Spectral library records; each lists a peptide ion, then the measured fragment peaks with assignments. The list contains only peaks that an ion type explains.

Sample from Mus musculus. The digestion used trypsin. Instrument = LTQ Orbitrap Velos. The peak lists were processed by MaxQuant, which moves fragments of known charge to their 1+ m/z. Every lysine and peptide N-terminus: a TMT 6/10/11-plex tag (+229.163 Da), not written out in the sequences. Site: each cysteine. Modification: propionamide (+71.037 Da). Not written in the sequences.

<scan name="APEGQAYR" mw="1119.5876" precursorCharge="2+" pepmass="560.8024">
<moz>101.071 112.088 136.077 158.094 175.121 230.173 273.215 301.211 321.159 412.189 483.224 527.308 584.332 594.306 684.397 712.393 755.437 783.429 803.381 820.404 1120.609</moz>
<h>4 3 23 7 35 46 21 33 9 5 5 13 8 22 5 24 4 11 7 53 100</h>
<assignment>"imm Q" "imm R-NH3" "imm Y" "y1-NH3" "y1" "cleaved tag" "a1" "b1" "y2-NH3" "internal PEGQ" "internal PEGQA" "b3" "b4" "y5" "a5" "b5" "a6" "b6" "y7-NH3" "y7" "precursor"</assignment>
</scan>
Confidence in the match: almost certain

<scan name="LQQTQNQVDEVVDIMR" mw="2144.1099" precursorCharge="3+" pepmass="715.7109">
<moz>101.071 243.113 419.250 599.378 633.336 700.426 732.408 828.492 942.513 976.481 1070.589 1075.554</moz>
<h>16 14 16 27 22 21 18 16 19 100 14 23</h>
<assignment>"imm Q" "internal QN" "y3" "b3" "y5" "b4" "y6" "b5" "b6" "y8" "b7" "y9"</assignment>
</scan>
Confidence in the match: almost certain

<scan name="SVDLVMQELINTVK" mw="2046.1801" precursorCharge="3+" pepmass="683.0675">
<moz>101.071 104.052 216.098 228.135 230.169 258.107 260.106 336.714 376.275 389.147 475.342 531.294 576.389 644.378 672.421 673.410 690.435 715.452 743.448 786.498 803.514 874.489 916.601 1002.546 1131.590 1244.685 1554.838</moz>
<h>9 21 4 3 8 18 18 7 37 11 23 8 19 29 17 9 51 8 100 5 24 52 5 16 47 10 9</h>
<assignment>"imm Q" "imm M" "internal NT" "internal IN" "cleaved tag" "internal QE" "internal MQ" "y4-H2O(2+)" "y1" "internal MQE" "y2" "b3" "y3" "b4" "y4-H2O" "y4-NH3" "y4" "a5" "b5" "y5-NH3" "y5" "b6" "y6" "b7" "b8" "b9" "b12-H2O"</assignment>
</scan>
Confidence in the match: almost certain